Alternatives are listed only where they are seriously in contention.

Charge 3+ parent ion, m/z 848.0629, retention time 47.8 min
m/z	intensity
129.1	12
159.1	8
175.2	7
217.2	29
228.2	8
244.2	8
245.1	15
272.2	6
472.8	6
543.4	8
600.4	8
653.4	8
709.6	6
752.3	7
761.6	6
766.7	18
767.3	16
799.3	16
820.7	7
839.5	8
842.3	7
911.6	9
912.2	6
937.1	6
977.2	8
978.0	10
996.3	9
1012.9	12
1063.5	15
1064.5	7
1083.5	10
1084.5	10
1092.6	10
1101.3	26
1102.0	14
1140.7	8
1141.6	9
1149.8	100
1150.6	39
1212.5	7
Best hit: FPPPSGYNKDINESDEVEVYSR
Posterior probability: 90%
PTMs: none
Calculated monoisotopic mass: 2541.1660 Da
Bonds covered: 9 of 21
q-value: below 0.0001
Measured neutral mass: 2541.167 Da
Order not fixed by the main ion series: P4-N12, D15-E16, E18-S21
Fragment ions:
129.1	12	?
159.1	8	?
175.2	7	y1
217.2	29	a2
228.2	8	?
244.2	8	y2-H2O
245.1	15	b2
272.2	6	?
472.8	6	?
543.4	8	?
600.4	8	?
653.4	8	y5
709.6	6	?
752.3	7	y6
761.6	6	?
766.7	18	y20+++
767.3	16	?
799.3	16	y21+++
820.7	7	?
839.5	8	?
842.3	7	?
911.6	9	?
912.2	6	?
937.1	6	?
977.2	8	?
978.0	10	?
996.3	9	y8
1012.9	12	?
1063.5	15	?
1064.5	7	?
1083.5	10	y9
1084.5	10	?
1092.6	10	?
1101.3	26	y19++
1102.0	14	?
1140.7	8	y20-H2O++
1141.6	9	?
1149.8	100	y20++
1150.6	39	?
1212.5	7	y10

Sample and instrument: The sample material stems from Xenopus laevis. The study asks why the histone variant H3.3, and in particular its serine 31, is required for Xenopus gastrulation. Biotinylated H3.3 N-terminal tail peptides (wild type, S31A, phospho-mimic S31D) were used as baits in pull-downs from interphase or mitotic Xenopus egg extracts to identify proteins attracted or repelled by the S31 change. Sample details: material: egg extract; extract: biotinylated H3.3 N-terminal tail peptide pull-down, streptavidin beads. Digestion was done with trypsin. Fragmentation by HCD; spectra measured on Orbitrap Fusion. Fragment m/z values are accurate only to about 0.5.